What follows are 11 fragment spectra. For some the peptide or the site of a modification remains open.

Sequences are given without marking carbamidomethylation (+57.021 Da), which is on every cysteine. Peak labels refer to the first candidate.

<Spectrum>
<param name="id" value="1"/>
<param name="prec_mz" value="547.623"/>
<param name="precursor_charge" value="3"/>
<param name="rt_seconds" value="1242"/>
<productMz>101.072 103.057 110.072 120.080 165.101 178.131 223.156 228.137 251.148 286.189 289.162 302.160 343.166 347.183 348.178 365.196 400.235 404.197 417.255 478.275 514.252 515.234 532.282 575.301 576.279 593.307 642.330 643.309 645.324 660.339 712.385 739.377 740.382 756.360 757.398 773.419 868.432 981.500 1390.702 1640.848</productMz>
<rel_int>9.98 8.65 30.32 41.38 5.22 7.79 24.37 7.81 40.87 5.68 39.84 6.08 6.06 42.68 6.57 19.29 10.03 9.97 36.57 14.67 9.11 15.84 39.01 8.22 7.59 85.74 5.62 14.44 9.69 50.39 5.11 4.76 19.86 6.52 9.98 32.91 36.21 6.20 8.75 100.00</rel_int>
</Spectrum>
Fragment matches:
417.255	y4
532.282	y5
660.339	y6
773.419	y7
1390.702	y12
251.148	b2
365.196	b3
478.275	b4
593.307	b5
740.382	b6
868.432	b7
981.500	b8
286.189	y2-NH3
400.235	y4-NH3
642.330	y6-H2O
643.309	y6-NH3
347.183	b3-H2O
575.301	b5-H2O
576.279	b5-NH3
739.377	b13-NH3^2
223.156	a2
1640.848	prec
101.072	immonium Q
110.072	immonium H
120.080	immonium F
Interpretation: HLNLDFQLQDGGRK
Assignment confidence: very strong, 99%
Calculated mass: 1639.8431 Da | Explained intensity: 82% | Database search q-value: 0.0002

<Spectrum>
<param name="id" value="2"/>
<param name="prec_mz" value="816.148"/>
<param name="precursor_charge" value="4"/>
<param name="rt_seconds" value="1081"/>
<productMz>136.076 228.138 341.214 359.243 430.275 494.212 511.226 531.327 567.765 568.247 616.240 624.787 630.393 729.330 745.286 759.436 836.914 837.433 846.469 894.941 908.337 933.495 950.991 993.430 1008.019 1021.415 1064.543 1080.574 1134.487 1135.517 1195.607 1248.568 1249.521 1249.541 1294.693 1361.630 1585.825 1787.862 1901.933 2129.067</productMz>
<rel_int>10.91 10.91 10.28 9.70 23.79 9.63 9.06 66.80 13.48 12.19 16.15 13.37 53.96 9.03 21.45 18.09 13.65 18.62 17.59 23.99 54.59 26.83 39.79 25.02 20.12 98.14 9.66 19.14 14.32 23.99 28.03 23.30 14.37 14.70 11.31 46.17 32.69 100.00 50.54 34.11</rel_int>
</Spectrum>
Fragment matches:
359.243	y3
430.275	y4
531.327	y5
630.393	y6
759.436	y7
846.469	y8
933.495	y9
1080.574	y10
1195.607	y11
1585.825	y15
836.914	y16^2
1787.862	y17
950.991	y18^2
1064.543	y20^2
616.240	b6
745.286	b7
908.337	b8
1021.415	b9
1134.487	b10
567.765	b10^2
1248.568	b11
624.787	b11^2
1361.630	b12
993.430	a9
136.076	immonium Y
Interpretation: GDRDGDEYLINLIDSPGHVDFSSEVTAALR
Assignment confidence: very strong, 99%
Calculated mass: 3260.5586 Da | Explained intensity: 74% | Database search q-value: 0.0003

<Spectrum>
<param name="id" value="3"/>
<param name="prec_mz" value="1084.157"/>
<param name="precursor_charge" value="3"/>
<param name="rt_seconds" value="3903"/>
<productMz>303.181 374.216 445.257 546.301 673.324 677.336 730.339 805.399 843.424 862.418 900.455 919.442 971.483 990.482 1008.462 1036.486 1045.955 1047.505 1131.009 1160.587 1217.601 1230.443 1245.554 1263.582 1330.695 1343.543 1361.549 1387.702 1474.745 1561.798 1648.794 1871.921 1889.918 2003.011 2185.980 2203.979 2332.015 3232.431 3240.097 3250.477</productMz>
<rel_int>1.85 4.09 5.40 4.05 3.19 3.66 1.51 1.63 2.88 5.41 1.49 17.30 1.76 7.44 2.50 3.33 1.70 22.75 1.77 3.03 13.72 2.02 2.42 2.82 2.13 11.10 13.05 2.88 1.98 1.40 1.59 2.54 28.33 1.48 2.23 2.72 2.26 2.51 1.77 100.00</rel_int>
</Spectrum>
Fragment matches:
303.181	y2
374.216	y3
445.257	y4
546.301	y5
677.336	y6
805.399	y7
862.418	y8
919.442	y9
990.482	y10
1047.505	y11
1160.587	y12
1217.601	y13
1330.695	y14
1387.702	y15
1474.745	y16
1561.798	y17
1648.794	y18
1889.918	y21
2003.011	y22
1361.549	b14
1045.955	b23^2
2203.979	b24
1131.009	b25^2
2332.015	b26
1871.921	y21-H2O
1230.443	b13-H2O
1263.582	b14-H3PO4
1343.543	b14-H2O
2185.980	b24-H2O
3250.477	prec
Interpretation: ASS(ph)PPHGDAGGFSIPGSSSSGLGLGAGGQMTAAQR
Assignment confidence: moderate, 75%
Other possibilities: AS(ph)SPPHGDAGGFSIPGSSSSGLGLGAGGQMTAAQR (very weak, 20%)
These differ only in where the modification sits.

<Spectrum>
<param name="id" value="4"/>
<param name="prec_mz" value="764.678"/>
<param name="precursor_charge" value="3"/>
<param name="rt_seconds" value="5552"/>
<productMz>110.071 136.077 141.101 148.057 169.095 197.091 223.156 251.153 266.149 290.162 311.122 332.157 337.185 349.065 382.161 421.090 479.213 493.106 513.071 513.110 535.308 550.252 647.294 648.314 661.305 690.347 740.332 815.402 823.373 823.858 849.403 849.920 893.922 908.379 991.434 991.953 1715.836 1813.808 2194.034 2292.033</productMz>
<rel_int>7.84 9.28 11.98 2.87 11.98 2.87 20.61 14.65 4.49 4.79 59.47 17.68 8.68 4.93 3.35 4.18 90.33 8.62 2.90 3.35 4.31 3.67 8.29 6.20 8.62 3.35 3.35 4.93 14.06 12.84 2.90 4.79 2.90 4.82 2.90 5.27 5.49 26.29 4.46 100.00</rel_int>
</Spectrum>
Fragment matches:
311.122	y2
382.161	y3
479.213	y4
550.252	y5
647.294	y6
815.402	y8
251.153	b2
535.308	b6
823.373	b17^2
1813.808	b19
290.162	b3-H2O
1715.836	b19-H3PO4
223.156	a2
2292.033	prec
141.101	internal-AP-CO
169.095	internal-AP
266.149	internal-PAP
337.185	internal-APAP
110.071	immonium H
136.077	immonium Y
Interpretation: HLGGAVS(ph)SSQHHGAAPAPAPAYE
Assignment confidence: very weak, 35%
Other possibilities: HLGGAVSSS(ph)QHHGAAPAPAPAYE (very weak, 30%); HLGGAVSS(ph)SQHHGAAPAPAPAYE (very weak, 25%)
These differ only in where the modification sits.

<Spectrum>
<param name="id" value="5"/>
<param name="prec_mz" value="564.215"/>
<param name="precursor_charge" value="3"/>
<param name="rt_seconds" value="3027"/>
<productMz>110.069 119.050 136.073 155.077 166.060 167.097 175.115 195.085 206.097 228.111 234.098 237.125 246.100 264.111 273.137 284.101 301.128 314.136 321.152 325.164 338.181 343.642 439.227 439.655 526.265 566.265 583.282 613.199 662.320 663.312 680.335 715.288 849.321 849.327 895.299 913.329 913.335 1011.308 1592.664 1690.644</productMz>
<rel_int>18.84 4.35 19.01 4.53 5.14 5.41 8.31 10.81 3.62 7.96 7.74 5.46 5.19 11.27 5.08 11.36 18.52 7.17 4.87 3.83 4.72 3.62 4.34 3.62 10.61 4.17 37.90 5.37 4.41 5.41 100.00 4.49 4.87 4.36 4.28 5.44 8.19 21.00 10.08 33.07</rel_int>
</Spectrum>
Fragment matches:
338.181	y2
439.227	y3
526.265	y4
583.282	y5
680.335	y6
301.128	b2
1011.308	b8
321.152	y2-NH3
662.320	y6-H2O
663.312	y6-NH3
913.329	b8-H3PO4
273.137	a2
110.069	immonium H
136.073	immonium Y
Interpretation: YHGHS(ph)M(ox)SDPGSTYR
Assignment confidence: moderate, 65%
Other possibilities: YHGHSM(ox)S(ph)DPGSTYR (very weak, 35%)
These differ only in where the modification sits.

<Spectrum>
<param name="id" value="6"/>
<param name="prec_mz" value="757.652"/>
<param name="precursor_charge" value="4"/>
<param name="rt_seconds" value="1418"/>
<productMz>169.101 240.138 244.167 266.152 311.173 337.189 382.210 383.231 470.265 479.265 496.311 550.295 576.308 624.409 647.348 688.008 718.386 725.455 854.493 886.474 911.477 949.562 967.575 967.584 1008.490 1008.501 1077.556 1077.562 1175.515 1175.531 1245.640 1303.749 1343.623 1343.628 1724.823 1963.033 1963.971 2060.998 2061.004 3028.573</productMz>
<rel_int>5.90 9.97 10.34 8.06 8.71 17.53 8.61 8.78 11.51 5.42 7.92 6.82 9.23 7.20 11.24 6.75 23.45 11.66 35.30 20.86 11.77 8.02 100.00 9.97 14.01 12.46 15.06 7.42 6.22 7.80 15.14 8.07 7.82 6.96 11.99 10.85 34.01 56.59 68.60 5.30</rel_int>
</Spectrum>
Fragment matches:
244.167	y2
470.265	y4
911.477	y8
1175.531	y10
1343.623	y12
1724.823	y17
1963.971	y20
2061.004	y21
854.493	b8
967.584	b9
1303.749	b13
1077.556	y10-H3PO4
1245.640	y12-H3PO4
1963.033	y21-H3PO4
949.562	b9-H2O
266.152	internal-PPA
311.173	internal-AAPA
337.189	internal-PPAA
382.210	internal-PAAAA
383.231	internal-PATL
496.311	internal-PATLL
Interpretation: LETKPATLLPPAAPAAAAPAPS(ph)PESKPEPK
Assignment confidence: strong, 85%
Calculated mass: 3026.5730 Da | Explained intensity: 50% | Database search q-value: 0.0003

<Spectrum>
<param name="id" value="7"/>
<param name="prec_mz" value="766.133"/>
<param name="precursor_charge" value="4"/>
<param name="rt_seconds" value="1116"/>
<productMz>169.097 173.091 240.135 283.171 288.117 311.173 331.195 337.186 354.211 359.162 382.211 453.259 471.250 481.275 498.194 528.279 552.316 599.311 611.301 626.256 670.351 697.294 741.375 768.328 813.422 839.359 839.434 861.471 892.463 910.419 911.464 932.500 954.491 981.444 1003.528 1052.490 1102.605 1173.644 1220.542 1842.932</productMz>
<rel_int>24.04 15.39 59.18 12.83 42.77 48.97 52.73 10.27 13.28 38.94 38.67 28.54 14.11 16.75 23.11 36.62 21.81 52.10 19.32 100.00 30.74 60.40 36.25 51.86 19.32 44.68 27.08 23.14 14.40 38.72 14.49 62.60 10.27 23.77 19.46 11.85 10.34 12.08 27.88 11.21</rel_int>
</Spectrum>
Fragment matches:
331.195	y3
498.194	y4
626.256	y6
697.294	y7
768.328	y8
839.359	y9
910.419	y10
981.444	y11
1052.490	y12
173.091	b2
288.117	b3
359.162	b4
839.434	b10
471.250	y5-H3PO4
528.279	y6-H3PO4
599.311	y7-H3PO4
670.351	y8-H3PO4
741.375	y9-H3PO4
954.491	y12-H3PO4
892.463	b11-H2O
169.097	internal-AP
240.135	internal-APA
311.173	internal-APAA
337.186	internal-APPA
382.211	internal-PAAAA
481.275	internal-PAAAAV
Interpretation: TADAPAAAAVAPPAREPAAAAPAAAAAAAGAS(ph)PSK
Assignment confidence: strong, 90%
Calculated mass: 3060.5030 Da | Explained intensity: 76% | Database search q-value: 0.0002

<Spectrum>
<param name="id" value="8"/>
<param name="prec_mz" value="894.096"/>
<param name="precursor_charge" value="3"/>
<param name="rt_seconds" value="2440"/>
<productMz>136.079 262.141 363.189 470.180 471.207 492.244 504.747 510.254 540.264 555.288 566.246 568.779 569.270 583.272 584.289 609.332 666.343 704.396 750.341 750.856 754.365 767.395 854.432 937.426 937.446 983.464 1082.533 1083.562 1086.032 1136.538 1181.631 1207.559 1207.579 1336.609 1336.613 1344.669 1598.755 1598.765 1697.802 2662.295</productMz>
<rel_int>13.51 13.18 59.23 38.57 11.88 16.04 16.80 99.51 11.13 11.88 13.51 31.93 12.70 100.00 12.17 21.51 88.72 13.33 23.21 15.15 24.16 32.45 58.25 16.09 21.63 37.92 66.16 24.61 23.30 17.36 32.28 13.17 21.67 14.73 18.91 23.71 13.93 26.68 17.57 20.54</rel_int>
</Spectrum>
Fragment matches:
262.141	y2
363.189	y3
510.254	y4
609.332	y5
666.343	y6
767.395	y7
854.432	y8
983.464	y9
492.244	y9^2
1082.533	y10
1344.669	y12
470.180	b4
583.272	b5
937.446	b8
1136.538	b11
1207.579	b12
1336.613	b13
1598.755	b15
1697.802	b16
566.246	b5-NH3
Interpretation: NPEEIPWAAAGAEYVVESTGVFTDK
Assignment confidence: very strong, 98%
Calculated mass: 2679.2704 Da | Explained intensity: 68% | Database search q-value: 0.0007

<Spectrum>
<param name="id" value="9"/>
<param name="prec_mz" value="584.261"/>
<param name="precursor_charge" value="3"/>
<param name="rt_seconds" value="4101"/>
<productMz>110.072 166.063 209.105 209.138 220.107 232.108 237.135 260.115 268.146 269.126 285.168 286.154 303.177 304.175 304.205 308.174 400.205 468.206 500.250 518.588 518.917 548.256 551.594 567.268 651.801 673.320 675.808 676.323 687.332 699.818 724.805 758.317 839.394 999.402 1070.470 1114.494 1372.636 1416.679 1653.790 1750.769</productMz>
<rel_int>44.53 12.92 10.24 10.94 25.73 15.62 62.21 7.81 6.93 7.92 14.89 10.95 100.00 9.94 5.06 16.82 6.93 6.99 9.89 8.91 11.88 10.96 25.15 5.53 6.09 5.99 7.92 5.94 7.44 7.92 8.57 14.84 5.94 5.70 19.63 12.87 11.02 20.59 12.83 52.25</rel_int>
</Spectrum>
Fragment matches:
303.177	y2
1070.470	y8
237.135	b2
308.174	b3
468.206	b4
567.268	b5
724.805	b13^2
285.168	y2-H2O
286.154	y2-NH3
673.320	y12-H3PO4^2
1416.679	y13-H3PO4
675.808	b13-H3PO4^2
209.138	a2
551.594	prec-H3PO4^3
1750.769	prec
209.105	internal-HA
500.250	internal-VRED
110.072	immonium H
Interpretation: VHACVGGTS(ph)VREDQR
Assignment confidence: weak, 60%
Other possibilities: VHACVGGT(ph)SVREDQR (very weak, 30%)
These differ only in where the modification sits.

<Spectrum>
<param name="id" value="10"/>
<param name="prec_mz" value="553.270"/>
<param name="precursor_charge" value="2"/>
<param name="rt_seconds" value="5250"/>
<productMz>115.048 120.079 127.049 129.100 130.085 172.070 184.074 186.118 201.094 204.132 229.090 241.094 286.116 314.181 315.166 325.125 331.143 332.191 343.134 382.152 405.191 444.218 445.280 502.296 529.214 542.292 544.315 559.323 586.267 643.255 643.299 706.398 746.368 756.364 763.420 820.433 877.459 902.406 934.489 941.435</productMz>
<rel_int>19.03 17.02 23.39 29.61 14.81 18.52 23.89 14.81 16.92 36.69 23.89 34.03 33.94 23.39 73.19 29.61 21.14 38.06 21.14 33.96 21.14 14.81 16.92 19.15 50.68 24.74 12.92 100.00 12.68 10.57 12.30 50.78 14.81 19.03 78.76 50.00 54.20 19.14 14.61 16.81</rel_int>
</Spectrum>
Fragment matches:
204.132	y2
332.191	y3
445.280	y4
502.296	y5
559.323	y6
706.398	y7
763.420	y8
820.433	y9
877.459	y10
934.489	y11
172.070	b3
229.090	b4
286.116	b5
343.134	b6
902.406	b12
130.085	y1-NH3
314.181	y3-H2O
315.166	y3-NH3
542.292	y6-NH3
325.125	b6-H2O
382.152	b7-H2O
529.214	b8-H2O
643.255	b10-H2O
941.435	b13-H2O
120.079	immonium F
Interpretation: GGGGGGGFGGLQGK
Assignment confidence: strong, 90%
Calculated mass: 1104.5312 Da | Explained intensity: 75% | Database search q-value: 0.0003

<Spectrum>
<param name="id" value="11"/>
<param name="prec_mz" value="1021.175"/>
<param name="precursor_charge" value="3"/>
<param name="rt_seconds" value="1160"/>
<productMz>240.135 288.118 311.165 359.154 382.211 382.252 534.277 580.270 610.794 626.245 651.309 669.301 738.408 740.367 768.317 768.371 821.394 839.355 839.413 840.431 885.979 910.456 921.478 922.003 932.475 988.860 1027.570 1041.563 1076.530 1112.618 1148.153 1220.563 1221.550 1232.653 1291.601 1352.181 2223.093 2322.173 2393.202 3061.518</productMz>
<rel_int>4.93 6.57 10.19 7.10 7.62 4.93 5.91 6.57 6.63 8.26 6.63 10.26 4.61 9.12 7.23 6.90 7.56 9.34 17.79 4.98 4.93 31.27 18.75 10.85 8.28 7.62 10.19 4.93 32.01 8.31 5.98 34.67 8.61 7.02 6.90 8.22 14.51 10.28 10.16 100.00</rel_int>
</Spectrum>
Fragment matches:
626.245	y6
768.317	y8
839.355	y9
1220.563	y14
610.794	y14^2
1291.601	y15
1076.530	y24^2
2223.093	y25
2322.173	y26
2393.202	y27
1352.181	y31^2
288.118	b3
359.154	b4
740.367	b9
839.413	b10
910.456	b11
921.478	b21^2
580.270	b7-H2O
651.309	b8-H2O
3061.518	prec
240.135	internal-APA
382.211	internal-PAAAA
Interpretation: TADAPAAAAVAPPAREPAAAAPAAAAAAAGAS(ph)PSK
Assignment confidence: moderate, 65%
Other possibilities: TADAPAAAAVAPPAREPAAAAPAAAAAAAGASPS(ph)K (very weak, 25%)
These differ only in where the modification sits.

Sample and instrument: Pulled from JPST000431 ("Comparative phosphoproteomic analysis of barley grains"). The digest was prepared with trypsin. Source instrument: TripleTOF 5600.